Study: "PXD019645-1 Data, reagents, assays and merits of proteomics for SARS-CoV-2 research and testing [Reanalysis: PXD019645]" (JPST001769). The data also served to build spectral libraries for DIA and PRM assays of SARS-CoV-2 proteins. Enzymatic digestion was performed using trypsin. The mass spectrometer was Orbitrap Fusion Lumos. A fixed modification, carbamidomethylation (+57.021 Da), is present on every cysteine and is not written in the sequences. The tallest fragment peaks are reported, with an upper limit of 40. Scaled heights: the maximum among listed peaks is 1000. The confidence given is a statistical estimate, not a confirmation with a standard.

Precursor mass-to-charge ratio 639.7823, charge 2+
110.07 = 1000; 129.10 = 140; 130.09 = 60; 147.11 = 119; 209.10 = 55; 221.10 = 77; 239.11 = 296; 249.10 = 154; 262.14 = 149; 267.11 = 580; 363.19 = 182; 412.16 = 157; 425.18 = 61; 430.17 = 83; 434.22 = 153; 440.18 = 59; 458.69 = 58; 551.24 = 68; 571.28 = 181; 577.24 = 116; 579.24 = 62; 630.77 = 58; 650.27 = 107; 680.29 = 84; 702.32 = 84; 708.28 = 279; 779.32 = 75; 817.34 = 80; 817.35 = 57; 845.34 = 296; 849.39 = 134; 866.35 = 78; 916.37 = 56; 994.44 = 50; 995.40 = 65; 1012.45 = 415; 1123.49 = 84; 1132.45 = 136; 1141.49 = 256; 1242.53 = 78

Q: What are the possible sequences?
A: HEYFMHATDK
How sure: 99%
Other possibilities: none in contention

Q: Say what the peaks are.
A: 147.11 (y1), 262.14 (y2), 363.19 (y3), 434.22 (y4), 571.28 (y5), 702.32 (y6), 849.39 (y7), 1012.45 (y8), 1141.49 (y9), 267.11 (b2), 430.17 (b3), 577.24 (b4), 708.28 (b5), 845.34 (b6), 916.37 (b7), 458.69 (b7^2+), 1132.45 (b9), 129.10 (y1-H2O), 130.09 (y1-NH3), 994.44 (y8-H2O), 1123.49 (y9-H2O), 249.10 (b2-H2O), 412.16 (b3-H2O), 239.11 (a2), 680.29 (a5), 817.35 (a6), 630.77 (parent-H2O^2+), 209.10 (internal HA), 425.18 (internal HATD), 440.18 (internal EYF), 579.24 (internal YFMH), 110.07 (imm H)

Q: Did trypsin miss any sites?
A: No missed sites.

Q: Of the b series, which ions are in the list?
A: b2, b3, b4, b5, b6, b7 and b9.

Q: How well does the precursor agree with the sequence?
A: The calculated value is m/z 639.7822, and the resulting error is +0.1 ppm.